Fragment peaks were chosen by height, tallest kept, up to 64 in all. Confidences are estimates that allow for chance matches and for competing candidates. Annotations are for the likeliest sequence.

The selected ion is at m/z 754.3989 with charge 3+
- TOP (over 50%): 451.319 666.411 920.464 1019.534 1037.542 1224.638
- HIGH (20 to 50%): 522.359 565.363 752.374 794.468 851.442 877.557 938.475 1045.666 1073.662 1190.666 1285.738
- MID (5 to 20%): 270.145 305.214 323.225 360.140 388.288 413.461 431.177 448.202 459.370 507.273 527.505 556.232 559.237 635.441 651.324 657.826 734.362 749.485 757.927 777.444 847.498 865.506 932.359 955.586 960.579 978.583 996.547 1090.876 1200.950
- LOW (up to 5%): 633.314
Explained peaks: 451.319: y1 +K[TMTpro], 565.363: y2 +N, 666.411: y3 +T, 794.468: y4 +Q, 865.506: y5 +A, 996.547: y6 +M, 1224.638: y8 +PM, 507.273: b2 +[TMTpro]-SD, 651.324: b4 +GS, 752.374: b5 +T, 851.442: b6 +V, 938.475: b7 +S, 1037.542: b8 +V, 777.444: y4-NH3, 847.498: y5-H2O, 633.314: b4-H2O, 734.362: b5-H2O, 920.464: b7-H2O, 1019.534: b8-H2O, 360.140: PMM internal, 431.177: PMMA internal, 559.237: PMMAQ internal, 305.214: intact tag
What it could be:
  [TMTpro]-SDGSTVSVPMMAQTNK[TMTpro] | 99%
Theoretical neutral mass: 2260.1688 Da; Precursor error: +2.7 ppm; Share of listed intensity explained: 68%; From protein: Plasminogen activator inhibitor 1 (SERPINE1, P05121); Location: 215-230; Residues the ladder does not order: S1-D2, G3-S4, P9-M10
Looks chimeric with: [TMTpro]-SRAVELLPDGTANLAK[TMTpro] (3+), giving 522.359: y2, 635.441: y3, 749.485: y4, 960.579: b6, 978.583: y7, 1073.662: b7, 1190.666: y9, 1285.738: b9

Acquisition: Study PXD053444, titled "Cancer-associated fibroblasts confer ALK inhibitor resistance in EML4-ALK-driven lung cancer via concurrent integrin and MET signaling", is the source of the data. Sample from Homo sapiens. Experimental condition: run type: fraction series; extract: whole proteome (no phospho-enrichment); tmt channels: vehicle (DMSO) or ALK inhibitor (AL1), monoculture or coculture with fibroblasts, 4 replicates each; fraction: 16. Proteins were cut into peptides with trypsin. Instrument for these spectra: Q Exactive.